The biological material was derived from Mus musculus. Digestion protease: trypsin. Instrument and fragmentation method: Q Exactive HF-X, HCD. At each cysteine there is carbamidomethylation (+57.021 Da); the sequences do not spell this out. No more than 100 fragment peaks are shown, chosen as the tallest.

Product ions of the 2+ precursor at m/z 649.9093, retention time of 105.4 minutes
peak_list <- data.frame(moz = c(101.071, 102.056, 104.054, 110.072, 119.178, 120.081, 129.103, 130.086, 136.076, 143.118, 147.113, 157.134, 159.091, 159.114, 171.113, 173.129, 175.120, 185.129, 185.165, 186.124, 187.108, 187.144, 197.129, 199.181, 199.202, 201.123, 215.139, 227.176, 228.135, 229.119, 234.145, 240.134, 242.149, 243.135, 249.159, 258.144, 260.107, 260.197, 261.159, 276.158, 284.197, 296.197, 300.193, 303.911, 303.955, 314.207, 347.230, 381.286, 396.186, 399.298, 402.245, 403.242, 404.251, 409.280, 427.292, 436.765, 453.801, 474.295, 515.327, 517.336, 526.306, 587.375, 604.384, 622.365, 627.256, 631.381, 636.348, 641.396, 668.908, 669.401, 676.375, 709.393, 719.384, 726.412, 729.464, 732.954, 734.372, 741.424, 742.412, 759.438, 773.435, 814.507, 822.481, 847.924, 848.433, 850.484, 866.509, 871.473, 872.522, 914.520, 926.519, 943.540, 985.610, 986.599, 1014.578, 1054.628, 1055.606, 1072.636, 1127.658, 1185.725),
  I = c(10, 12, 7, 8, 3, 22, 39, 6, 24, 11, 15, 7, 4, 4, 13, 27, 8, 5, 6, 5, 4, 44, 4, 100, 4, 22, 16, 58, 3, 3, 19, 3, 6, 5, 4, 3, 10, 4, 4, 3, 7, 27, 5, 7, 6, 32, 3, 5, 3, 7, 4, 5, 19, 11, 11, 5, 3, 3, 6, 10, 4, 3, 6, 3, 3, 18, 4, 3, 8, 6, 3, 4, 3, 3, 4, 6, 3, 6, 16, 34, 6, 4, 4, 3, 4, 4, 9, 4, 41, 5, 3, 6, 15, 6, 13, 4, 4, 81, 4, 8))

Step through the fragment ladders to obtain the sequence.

The neutral mass is 1297.804 Da for the 2+ precursor at m/z 649.9093.

y ladder (C-terminus first), start = water + proton (19.018):
y1 147.113: +128.095 = K
y2 234.145: +87.032 = S
y3 347.230: +113.085 = L/I
y4 404.251: +57.021 = G
y5 517.336: +113.085 = L/I
y6 631.381: +114.045 = N
y7 759.438: +128.057 = Q
y8 872.522: +113.084 = L/I
y9 985.610: +113.088 = L/I
y10 1072.636: +87.026 = S
y11 1185.725: +113.089 = L/I
Difference between MH+ and the last y ion: 113.09 = L/I

b series, read from the N-terminus, starting from a proton (1.007):
b2 227.176: +226.169 = a mass that would fit L/I + L/I
b3 314.207: +87.031 = S
b4 427.292: +113.085 = L/I

The spectrum matches ILSLLQNLGISK, whose calculated mass is 1297.797 Da. The masses do not tell L from I, so that choice is not read from the ladders.

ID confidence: almost certain
Marked peaks: a2 199.181, y10 1072.636, b2 227.176, y8 872.522, y1-H2O 129.103, y7 759.438, b3 314.207, internal LS-CO 173.129, b3-H2O 296.197, internal LS 201.123, y4 404.251, y2 234.145, y6 631.381, y7-NH3 742.412, y9 985.610, y1 147.113, b4-H2O 409.280, b4 427.292, immonium Q 101.071, y5 517.336, y11 1185.725, a4 399.298, y7-H2O 741.424, internal LQ 242.149, y1-NH3 130.086, y8²⁺ 436.765, y10-NH3 1055.606, y10-H2O 1054.628, internal NL 228.135, precursor-NH3²⁺ 641.396, internal GIS-H2O 240.134, internal GIS 258.144, y3 347.230
Probably co-isolated: VAIAENLLDVIK (2+), giving b2 171.113, y2 260.197, b3 284.197, y4 474.295, y5 587.375, y7 814.507, y9 1014.578